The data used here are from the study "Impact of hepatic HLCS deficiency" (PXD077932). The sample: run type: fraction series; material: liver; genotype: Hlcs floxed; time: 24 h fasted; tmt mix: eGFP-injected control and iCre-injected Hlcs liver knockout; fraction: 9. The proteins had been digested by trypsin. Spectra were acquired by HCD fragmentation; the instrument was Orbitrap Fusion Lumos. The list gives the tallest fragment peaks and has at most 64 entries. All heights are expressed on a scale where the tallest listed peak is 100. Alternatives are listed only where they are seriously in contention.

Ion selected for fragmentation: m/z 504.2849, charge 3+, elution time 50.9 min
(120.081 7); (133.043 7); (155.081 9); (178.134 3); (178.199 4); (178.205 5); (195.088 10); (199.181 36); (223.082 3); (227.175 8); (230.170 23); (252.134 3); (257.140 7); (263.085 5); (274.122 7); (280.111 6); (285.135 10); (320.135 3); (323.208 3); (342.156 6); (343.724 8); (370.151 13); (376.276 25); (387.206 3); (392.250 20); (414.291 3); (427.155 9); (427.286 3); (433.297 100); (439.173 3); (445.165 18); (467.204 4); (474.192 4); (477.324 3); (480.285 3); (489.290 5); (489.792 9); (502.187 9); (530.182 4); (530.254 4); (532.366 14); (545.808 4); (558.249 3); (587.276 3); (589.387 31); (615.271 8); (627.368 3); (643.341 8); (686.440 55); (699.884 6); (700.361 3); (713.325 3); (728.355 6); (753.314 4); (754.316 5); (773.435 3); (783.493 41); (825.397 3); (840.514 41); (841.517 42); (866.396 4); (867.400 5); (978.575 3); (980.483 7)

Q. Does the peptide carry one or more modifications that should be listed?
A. Yes. Present: carbamidomethylation on C3 and a TMT 6/10/11-plex tag on K12.

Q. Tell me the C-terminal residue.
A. Residue: lysine (K).

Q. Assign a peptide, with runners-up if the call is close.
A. ILC(+57.02)FHGPPGVGK(+229.16) (99%)

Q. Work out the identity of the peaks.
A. y1+ at 376.276, y2+ at 433.297, y3+ at 532.366, y4+ at 589.387, y5+ at 686.440, y5++ at 343.724, y6+ at 783.493, y6++ at 392.250, y7+ at 840.514, y8++ at 489.290, b2+ at 227.175, b3+ at 387.206, b6+ at 728.355, a2+ at 199.181, a6+ at 700.361, int. GP at 155.081, int. HG at 195.088, int. GPP at 252.134, int. FH-CO at 257.140, int. LC(+57.02) at 274.122, int. FH at 285.135, int. FHG at 342.156, int. C(+57.02)FH at 445.165, int. C(+57.02)FHG at 502.187, int. LC(+57.02)FH at 558.249, imm(F) at 120.081, imm(C(cam)) at 133.043, tag ion at 230.170, y7+ isotope at 841.517

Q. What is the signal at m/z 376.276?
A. That peak, m/z 376.276, is y1+: the last residue (K), charge 1+.

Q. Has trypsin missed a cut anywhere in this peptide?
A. Count: 0.

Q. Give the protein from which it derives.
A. Lon protease homolog, mitochondrial (Lonp1, Q8CGK3), residues 507 to 518.